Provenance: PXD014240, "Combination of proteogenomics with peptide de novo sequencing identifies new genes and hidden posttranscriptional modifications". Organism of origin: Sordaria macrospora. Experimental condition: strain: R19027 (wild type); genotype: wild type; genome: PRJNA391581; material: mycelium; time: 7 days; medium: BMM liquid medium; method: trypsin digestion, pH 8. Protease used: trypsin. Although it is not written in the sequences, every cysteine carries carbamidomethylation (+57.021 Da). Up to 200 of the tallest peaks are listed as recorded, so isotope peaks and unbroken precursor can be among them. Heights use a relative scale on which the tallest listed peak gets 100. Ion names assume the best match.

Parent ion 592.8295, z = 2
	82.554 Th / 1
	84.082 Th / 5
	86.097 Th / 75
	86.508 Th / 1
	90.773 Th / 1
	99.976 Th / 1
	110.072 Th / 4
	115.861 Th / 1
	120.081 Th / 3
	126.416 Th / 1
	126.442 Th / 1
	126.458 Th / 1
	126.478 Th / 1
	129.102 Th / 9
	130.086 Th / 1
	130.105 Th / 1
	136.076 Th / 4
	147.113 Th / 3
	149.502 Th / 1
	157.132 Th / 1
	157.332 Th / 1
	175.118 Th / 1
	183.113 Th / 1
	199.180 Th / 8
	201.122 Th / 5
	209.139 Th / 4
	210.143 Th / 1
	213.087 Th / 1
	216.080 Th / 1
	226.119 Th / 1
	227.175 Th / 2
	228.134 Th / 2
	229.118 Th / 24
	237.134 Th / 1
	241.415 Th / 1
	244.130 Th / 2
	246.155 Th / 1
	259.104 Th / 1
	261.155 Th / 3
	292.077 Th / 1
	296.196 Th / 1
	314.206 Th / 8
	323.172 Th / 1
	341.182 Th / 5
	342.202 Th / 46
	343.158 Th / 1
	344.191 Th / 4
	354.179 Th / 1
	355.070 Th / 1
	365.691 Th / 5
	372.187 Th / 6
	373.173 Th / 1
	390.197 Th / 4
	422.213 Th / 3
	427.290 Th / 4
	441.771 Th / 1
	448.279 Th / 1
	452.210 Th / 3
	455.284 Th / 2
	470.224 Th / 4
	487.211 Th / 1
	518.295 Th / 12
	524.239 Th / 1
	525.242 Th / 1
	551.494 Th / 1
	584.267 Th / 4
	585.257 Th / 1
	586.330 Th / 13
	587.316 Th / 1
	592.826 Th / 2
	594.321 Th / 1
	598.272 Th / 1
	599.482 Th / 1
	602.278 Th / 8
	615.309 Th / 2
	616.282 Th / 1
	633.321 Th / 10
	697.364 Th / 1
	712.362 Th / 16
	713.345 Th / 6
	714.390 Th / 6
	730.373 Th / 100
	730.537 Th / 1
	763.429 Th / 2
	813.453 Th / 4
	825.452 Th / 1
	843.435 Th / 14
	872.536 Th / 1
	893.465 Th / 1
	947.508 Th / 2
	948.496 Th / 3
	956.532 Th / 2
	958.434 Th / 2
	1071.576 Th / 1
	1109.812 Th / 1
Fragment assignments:
147.11	y1 +K
261.16	y2 +N
390.20	y3 +E
518.30	y4 +K
633.32	y5 +N(+0.98)
730.37	y6 +P
365.69	y6^2+
956.53	y8 +II
1071.58	y9 +D
229.12	b2 +ID
342.20	b3 +I
455.28	b4 +I
129.10	y1-H2O
130.09	y1-NH3
244.13	y2-NH3
372.19	y3-H2O
373.17	y3-NH3
615.31	y5-H2O
616.28	y5-NH3
712.36	y6-H2O
713.35	y6-NH3
825.45	y7-H2O
201.12	a2
314.21	a3
427.29	a4
592.83	precursor^2+
199.18	internal II-CO
213.09	internal PN(+0.98)
227.18	internal II
341.18	internal PN(+0.98)K
470.22	internal PN(+0.98)KE
487.21	internal N(+0.98)KEN
584.27	internal PN(+0.98)KEN
84.08	immonium K-NH3
86.10	immonium L/I
130.11	y1-H2O M+1
Best hit: IDIIPN(+0.98)KENK - secure
Modified residues: deamidation on N6
Molecular formula: C52H89N13O18
Monoisotopic mass: 1183.6449 Da
Error: -0.3 ppm
Explained intensity: 77%
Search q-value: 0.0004
From protein: Histidine kinase/HSP90-like ATPase domain-containing protein (SMACR_04445, A0A8S8ZWW4)
Residues: 65-74
Precursor neutral mass: 1183.644 Da
Order not shown by the fragments: none